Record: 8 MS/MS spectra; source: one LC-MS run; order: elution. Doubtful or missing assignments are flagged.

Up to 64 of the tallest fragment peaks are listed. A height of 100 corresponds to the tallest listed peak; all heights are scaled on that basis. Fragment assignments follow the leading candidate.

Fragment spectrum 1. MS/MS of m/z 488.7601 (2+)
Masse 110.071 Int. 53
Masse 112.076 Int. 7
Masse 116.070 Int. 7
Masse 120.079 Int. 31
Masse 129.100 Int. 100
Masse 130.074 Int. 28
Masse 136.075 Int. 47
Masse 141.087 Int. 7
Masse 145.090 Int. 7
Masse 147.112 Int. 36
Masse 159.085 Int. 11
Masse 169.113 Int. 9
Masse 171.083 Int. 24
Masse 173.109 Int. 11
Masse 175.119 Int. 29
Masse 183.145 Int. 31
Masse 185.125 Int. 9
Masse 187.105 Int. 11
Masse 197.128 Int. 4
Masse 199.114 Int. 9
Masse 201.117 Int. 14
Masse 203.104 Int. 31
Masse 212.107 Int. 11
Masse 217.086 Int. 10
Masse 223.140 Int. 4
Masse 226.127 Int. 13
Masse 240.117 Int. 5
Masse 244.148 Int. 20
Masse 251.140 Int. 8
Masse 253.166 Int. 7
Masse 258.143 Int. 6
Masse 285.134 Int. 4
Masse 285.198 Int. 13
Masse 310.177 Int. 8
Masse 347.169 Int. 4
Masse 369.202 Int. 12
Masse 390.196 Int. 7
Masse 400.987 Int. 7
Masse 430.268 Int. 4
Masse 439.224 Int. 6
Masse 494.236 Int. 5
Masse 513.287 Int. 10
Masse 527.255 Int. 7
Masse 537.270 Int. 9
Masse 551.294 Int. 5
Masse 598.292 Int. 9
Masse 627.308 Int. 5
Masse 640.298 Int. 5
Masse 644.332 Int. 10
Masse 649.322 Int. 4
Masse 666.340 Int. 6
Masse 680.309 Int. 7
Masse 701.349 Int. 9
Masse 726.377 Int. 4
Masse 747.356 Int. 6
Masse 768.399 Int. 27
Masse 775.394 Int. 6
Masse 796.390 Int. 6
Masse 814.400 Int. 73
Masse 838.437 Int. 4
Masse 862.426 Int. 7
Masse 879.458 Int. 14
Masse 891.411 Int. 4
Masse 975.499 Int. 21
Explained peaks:
m/z 147.11: y1
m/z 310.18: y2
m/z 666.34: y5
m/z 879.46: y7
m/z 212.11: b2
m/z 439.22: b4
m/z 862.43: y7-NH3
m/z 649.32: b6-H2O
m/z 136.08: Imm-Y
Putative peptide: PNVQVEYK, probability 0.85 or anything else, probability 0.15
PTMs: none
Elemental formula: C44H69N11O14
Calculated mass: 975.5025 Da
Matched intensity: 15%

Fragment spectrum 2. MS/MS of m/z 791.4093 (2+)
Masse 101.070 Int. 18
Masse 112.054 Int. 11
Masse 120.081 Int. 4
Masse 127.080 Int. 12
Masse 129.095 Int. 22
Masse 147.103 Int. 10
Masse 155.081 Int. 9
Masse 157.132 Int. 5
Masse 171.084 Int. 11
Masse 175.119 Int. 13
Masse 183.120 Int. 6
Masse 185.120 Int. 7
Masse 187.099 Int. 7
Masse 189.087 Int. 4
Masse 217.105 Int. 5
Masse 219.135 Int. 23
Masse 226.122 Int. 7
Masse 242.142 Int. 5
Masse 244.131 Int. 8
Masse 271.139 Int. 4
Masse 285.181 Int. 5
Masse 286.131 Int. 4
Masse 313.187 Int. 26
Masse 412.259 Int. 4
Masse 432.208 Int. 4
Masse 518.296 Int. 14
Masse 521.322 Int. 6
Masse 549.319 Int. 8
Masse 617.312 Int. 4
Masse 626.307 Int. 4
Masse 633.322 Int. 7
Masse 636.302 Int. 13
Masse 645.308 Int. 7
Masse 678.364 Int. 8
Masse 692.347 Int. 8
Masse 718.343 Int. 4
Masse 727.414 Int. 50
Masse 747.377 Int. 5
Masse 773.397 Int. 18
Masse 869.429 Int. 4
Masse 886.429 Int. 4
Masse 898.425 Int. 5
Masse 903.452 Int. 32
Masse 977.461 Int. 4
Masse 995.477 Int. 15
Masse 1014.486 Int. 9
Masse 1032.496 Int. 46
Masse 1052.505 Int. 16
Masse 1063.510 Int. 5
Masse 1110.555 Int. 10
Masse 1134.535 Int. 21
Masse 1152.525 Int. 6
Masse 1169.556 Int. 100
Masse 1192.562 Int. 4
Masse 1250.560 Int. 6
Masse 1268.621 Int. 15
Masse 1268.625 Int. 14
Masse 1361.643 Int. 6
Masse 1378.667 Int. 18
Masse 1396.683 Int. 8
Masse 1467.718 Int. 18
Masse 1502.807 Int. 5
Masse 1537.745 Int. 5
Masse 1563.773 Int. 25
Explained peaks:
m/z 175.12: y1
m/z 518.30: y4
m/z 633.32: y5
m/z 903.45: y8
m/z 1032.50: y9
m/z 1169.56: y10
m/z 1268.62: y11
m/z 1396.68: y12
m/z 1467.72: y13
m/z 313.19: b3
m/z 412.26: b4
m/z 549.32: b5
m/z 678.36: b6
m/z 1063.51: b10
m/z 1192.56: b11
m/z 886.43: y8-NH3
m/z 1014.49: y9-H2O
m/z 1152.53: y10-NH3
m/z 626.31: y11-NH3++
m/z 1378.67: y12-H2O
m/z 157.13: a2
m/z 521.32: a5
m/z 271.14: int NGV
m/z 101.07: Imm-Q
Putative peptide: LAQVHENGVDEITR selected as M+1, probability 0.99
PTMs: none
Elemental formula: C66H109N21O24
Calculated mass: 1579.7954 Da
Matched intensity: 49%

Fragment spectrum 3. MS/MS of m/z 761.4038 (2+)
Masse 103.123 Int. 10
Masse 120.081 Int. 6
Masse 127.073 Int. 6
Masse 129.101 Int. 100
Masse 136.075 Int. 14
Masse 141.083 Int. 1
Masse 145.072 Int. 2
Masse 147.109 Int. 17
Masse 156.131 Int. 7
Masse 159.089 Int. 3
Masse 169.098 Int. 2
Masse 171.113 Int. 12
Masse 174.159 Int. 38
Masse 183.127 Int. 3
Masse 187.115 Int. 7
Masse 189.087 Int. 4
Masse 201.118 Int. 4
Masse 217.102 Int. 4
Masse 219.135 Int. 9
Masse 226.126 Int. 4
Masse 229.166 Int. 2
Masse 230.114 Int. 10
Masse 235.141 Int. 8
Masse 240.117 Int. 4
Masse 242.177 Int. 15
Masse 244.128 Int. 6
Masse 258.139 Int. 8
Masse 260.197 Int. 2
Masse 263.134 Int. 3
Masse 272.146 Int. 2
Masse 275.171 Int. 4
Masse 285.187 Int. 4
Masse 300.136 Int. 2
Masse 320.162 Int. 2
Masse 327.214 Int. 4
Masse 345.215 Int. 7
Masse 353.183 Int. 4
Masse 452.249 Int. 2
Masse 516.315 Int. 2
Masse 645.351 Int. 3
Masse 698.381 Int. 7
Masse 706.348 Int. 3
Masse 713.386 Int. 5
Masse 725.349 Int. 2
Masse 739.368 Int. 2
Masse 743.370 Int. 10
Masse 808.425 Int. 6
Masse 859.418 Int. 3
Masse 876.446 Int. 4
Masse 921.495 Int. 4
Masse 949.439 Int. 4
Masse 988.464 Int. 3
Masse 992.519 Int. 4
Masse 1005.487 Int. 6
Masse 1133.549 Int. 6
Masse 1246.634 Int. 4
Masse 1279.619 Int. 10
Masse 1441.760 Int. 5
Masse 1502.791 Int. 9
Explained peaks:
m/z 275.17: y2
m/z 516.32: y4
m/z 645.35: y5
m/z 808.43: y6
m/z 921.50: y7
m/z 1279.62: y10
m/z 713.39: b6
m/z 876.45: b7
m/z 1005.49: b8
m/z 1133.55: b9
m/z 1246.63: b10
m/z 129.10: y1-H2O
m/z 452.25: y7-H2O++
m/z 859.42: b7-NH3
m/z 988.46: b8-NH3
m/z 136.08: Imm-Y
Putative peptide: KIDENLYEQIQK selected as M+1, probability 0.99
PTMs: none
Elemental formula: C67H109N17O23
Calculated mass: 1519.7882 Da
Matched intensity: 40%

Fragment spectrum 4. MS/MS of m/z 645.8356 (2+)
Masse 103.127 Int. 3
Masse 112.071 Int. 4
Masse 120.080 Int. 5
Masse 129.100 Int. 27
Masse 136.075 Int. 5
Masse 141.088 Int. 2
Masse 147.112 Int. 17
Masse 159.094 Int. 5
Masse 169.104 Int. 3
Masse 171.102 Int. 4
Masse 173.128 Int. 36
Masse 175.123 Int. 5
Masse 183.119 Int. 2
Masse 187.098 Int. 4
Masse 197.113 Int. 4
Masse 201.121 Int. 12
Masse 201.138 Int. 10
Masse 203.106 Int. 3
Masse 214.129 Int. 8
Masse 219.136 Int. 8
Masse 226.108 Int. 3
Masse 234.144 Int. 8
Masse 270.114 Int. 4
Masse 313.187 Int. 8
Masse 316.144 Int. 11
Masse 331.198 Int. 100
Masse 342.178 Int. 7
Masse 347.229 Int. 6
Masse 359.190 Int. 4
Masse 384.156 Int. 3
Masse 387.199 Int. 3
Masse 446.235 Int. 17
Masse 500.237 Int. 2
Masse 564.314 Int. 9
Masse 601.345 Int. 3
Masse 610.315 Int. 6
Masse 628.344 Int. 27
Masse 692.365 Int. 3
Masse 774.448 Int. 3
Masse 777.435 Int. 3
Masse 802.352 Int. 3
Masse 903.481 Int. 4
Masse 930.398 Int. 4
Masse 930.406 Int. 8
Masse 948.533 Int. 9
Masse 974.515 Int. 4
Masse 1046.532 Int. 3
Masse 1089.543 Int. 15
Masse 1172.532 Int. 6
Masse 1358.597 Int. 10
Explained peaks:
m/z 147.11: y1
m/z 347.23: y3
m/z 774.45: y7
m/z 903.48: y8
m/z 974.52: y9
m/z 1089.54: y10
m/z 201.12: b2
m/z 316.14: b3
m/z 173.13: a2
Putative peptide: TVDAENDVVSLK selected as M+1, probability 0.99
PTMs: none
Elemental formula: C54H92N14O22
Calculated mass: 1288.6511 Da
Matched intensity: 23%

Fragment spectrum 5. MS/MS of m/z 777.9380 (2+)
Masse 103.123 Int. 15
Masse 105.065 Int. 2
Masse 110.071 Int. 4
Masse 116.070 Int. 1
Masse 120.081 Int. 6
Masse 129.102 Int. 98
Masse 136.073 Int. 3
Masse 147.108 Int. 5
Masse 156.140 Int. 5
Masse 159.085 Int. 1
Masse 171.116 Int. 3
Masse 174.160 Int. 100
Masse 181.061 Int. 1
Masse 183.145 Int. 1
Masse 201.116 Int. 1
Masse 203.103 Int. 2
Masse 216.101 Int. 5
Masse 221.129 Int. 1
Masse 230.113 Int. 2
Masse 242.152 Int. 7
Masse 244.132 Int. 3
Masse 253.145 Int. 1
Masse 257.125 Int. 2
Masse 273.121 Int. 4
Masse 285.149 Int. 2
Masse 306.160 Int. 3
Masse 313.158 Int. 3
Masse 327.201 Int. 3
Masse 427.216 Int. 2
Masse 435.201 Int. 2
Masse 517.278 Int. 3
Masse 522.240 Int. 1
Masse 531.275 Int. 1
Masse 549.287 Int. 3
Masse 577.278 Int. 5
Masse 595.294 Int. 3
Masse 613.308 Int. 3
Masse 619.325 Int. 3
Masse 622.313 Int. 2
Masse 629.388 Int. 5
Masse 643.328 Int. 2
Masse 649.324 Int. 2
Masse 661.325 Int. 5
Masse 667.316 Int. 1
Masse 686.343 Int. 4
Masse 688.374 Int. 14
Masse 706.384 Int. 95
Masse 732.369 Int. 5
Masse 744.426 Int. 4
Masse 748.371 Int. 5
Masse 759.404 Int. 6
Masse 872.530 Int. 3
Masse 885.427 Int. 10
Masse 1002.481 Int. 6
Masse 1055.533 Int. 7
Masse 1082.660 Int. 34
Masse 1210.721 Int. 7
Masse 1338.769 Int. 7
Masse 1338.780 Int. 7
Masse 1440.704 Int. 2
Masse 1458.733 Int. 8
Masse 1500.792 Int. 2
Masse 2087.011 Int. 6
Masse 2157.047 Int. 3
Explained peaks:
m/z 629.39: y5
m/z 744.43: y6
m/z 872.53: y7
m/z 1082.66: y9
m/z 1210.72: y11
m/z 1338.77: y13
m/z 216.10: b2
m/z 273.12: b3
Putative peptide: SQGAGAPLKDIEIVR selected as M+1, probability 0.65 or anything else, probability 0.35

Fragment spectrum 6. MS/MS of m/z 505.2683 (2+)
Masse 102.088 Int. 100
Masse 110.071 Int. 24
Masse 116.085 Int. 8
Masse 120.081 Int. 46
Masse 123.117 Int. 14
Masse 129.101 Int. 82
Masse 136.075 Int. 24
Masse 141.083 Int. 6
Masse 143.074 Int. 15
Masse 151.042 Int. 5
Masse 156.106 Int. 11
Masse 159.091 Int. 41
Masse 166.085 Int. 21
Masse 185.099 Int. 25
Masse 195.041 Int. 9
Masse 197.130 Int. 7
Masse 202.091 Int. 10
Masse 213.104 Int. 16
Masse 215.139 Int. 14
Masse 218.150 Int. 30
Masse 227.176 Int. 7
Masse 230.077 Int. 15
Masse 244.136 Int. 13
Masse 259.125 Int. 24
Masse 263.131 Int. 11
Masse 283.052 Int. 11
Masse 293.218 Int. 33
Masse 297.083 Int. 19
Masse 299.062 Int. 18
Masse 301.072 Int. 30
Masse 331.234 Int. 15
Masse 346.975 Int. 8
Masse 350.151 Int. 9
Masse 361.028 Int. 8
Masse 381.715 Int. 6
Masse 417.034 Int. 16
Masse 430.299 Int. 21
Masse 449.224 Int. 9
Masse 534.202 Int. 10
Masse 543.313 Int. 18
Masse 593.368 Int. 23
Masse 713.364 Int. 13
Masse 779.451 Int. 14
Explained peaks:
m/z 218.15: y2
m/z 331.23: y3
m/z 430.30: y4
m/z 593.37: y5
m/z 779.45: y6
m/z 230.08: b2
m/z 129.10: y1-H2O
m/z 381.72: y6-NH3++
m/z 136.08: Imm-Y
m/z 159.09: Imm-W
Putative peptide: DNWYVIAK selected as M+1, probability 0.90
PTMs: none
Elemental formula: C48H69N11O13
Calculated mass: 1007.5076 Da
Matched intensity: 32%

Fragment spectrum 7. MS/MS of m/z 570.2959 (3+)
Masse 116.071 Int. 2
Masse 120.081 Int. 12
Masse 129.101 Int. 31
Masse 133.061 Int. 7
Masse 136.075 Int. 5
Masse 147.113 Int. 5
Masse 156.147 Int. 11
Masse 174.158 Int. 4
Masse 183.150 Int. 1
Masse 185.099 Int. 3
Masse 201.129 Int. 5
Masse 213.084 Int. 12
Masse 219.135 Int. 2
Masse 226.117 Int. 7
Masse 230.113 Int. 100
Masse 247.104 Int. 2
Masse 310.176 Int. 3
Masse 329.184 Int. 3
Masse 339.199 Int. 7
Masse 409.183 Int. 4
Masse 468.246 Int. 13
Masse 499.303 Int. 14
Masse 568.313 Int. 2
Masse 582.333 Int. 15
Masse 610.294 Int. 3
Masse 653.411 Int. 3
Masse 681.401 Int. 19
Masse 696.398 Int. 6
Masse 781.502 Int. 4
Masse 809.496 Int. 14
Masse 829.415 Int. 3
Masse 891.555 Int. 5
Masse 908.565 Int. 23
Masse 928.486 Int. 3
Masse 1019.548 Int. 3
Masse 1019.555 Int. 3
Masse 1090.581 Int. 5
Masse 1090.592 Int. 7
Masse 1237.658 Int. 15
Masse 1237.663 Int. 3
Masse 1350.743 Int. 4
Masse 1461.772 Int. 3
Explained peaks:
m/z 147.11: y1
m/z 310.18: y2
m/z 1019.56: y8
m/z 1090.59: y9
m/z 1237.66: y10
m/z 1350.74: y11
m/z 129.10: y1-H2O
m/z 1461.77: y12-NH3
m/z 120.08: Imm-F
m/z 136.08: Imm-Y
Putative peptide: DNQIFAIDRPEVYK selected as M+1, probability 0.90
PTMs: none
Elemental formula: C77H118N20O24
Calculated mass: 1706.8628 Da
Matched intensity: 22%

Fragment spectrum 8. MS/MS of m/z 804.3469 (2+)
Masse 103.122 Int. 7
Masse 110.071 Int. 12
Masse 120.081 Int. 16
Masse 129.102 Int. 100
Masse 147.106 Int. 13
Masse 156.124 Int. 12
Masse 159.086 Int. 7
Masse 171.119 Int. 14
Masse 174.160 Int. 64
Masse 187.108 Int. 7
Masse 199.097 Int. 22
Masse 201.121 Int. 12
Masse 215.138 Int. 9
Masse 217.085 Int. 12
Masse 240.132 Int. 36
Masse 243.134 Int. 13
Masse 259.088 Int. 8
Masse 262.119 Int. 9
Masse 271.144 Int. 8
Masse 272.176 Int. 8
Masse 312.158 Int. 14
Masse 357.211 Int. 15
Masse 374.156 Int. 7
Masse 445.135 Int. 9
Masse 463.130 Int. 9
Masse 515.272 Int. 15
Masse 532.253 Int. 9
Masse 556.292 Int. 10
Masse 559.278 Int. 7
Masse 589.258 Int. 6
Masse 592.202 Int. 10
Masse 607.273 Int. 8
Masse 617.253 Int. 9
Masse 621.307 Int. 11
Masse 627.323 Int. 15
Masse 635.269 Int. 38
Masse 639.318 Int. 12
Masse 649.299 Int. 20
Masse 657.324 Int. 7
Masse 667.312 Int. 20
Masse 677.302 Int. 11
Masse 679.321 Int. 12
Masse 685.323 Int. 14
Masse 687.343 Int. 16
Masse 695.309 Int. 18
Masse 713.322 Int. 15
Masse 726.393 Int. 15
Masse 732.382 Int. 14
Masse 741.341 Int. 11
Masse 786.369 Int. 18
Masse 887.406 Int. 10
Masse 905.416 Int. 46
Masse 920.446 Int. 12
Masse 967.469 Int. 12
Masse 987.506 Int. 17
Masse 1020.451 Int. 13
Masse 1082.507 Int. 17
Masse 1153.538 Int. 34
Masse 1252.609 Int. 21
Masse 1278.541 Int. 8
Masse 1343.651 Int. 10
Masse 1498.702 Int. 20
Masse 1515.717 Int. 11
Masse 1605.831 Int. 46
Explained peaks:
m/z 532.25: y4
m/z 679.32: y5
m/z 905.42: y7
m/z 1020.45: y8
m/z 1278.54: y10
m/z 217.09: b2
m/z 887.41: y7-H2O
m/z 312.16: b3-H2O
m/z 110.07: Imm-H
m/z 120.08: Imm-F
Putative peptide: ESLEEDPEFFQHT, probability 0.90
PTMs: none
Elemental formula: C71H98N16O27
Calculated mass: 1606.6787 Da
Matched intensity: 14%

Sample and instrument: Cleavage enzyme: trypsin.